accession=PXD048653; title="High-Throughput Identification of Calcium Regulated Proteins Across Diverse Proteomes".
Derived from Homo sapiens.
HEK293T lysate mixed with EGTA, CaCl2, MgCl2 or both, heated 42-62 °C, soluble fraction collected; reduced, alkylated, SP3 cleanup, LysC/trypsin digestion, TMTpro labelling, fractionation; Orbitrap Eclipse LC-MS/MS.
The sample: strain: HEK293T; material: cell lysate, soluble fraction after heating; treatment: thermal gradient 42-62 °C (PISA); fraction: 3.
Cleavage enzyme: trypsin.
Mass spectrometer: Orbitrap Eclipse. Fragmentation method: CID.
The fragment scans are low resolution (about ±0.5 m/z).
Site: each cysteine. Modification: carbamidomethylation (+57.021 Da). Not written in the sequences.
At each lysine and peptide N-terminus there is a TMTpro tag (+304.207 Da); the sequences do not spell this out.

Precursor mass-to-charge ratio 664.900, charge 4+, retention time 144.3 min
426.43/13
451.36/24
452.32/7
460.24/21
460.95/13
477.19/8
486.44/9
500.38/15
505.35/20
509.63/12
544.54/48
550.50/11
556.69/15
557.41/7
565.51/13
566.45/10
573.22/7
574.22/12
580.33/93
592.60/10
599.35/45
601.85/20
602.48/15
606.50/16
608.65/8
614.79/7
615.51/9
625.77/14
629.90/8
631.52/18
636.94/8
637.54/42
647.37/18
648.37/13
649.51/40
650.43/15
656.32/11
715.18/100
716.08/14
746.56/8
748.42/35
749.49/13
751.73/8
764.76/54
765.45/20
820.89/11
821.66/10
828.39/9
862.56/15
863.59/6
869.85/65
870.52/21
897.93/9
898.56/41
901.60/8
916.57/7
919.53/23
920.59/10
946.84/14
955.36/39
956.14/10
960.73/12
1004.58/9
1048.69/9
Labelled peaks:
  426.43 y4(2+)
  544.54 y6(2+)
  601.85 y7(2+)
  715.18 y9(2+)
  764.76 y10(2+)
  869.85 y12(2+)
  580.33 y12(3+)
  599.35 y13(3+)
  955.36 y14(2+)
  1004.58 y15(2+)
  505.35 b2
  649.51 b4
  748.42 b5
  862.56 b6
  919.53 b7
  565.51 b9(2+)
  614.79 b10(2+)
  901.60 b7-18
  650.43 b4+i
  749.49 b5+i
  863.59 b6+i
  920.59 b7+i
Best candidate: TVSGVNGPLVILDHVKFPR
Confidence: confident
Elemental formula: C110[13C]14H204N28[15N]4O31; Share of listed intensity explained: 55%; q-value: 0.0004; Protein match: V-type proton ATPase subunit B, brain isoform (ATP6V1B2, P21281); Residues whose order the peaks leave open: T1-V2, S3-G4, P8-L9, H14-V15, K16-R19